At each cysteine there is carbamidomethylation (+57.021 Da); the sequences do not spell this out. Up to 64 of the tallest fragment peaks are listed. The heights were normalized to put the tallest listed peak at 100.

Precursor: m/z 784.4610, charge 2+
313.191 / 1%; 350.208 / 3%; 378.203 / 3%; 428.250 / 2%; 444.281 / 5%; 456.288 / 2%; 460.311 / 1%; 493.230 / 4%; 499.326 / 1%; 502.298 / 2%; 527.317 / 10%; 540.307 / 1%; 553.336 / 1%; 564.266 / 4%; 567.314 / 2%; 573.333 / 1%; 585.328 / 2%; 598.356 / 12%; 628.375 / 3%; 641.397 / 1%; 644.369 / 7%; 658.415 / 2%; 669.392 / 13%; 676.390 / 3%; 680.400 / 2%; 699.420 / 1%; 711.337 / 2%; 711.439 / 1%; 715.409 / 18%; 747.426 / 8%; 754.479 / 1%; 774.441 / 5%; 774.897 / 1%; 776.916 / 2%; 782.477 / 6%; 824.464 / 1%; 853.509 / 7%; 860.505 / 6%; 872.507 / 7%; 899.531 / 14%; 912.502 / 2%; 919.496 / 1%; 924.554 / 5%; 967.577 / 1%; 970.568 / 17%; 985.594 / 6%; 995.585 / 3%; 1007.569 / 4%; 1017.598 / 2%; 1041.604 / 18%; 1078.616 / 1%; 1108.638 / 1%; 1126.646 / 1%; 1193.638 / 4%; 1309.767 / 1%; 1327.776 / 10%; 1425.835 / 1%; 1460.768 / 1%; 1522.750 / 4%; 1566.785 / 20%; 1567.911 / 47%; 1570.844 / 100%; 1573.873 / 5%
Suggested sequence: AAVAK(hib)AAIAAAAAAAAAK, probability 90%
Formula: C69H122N20O21
Mass error: -1.2 ppm
Bonds covered: 10 of 17
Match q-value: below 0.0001
Precursor neutral mass: 1566.907 Da
Peak identities: 1567.911 [p]; 715.409 [y9]; 1041.604 [y13]; 970.568 [y12]; 899.531 [y11]; 669.392 [b7]; 598.356 [b6]; 527.317 [b5]; 853.509 [b9]; 644.369 [y8]; 782.477 [b8]; 924.554 [b10]; 995.585 [b11]; 628.375 [y14^2]; 502.298 [y6]; 428.250 [int AK(hib)AA]; 573.333 [y7]; 754.479 [a8]; 313.191 [b4]; 499.326 [a5]; 641.397 [a7]; 1425.835 [y16]

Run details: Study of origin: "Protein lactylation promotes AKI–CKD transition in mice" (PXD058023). The biological material was derived from Mus musculus. Sample conditions: material: kidney. Cleavage enzyme: trypsin. Recorded on timsTOF Pro. Fragment peaks have been charge-reduced to 1+ wherever their charge could be determined.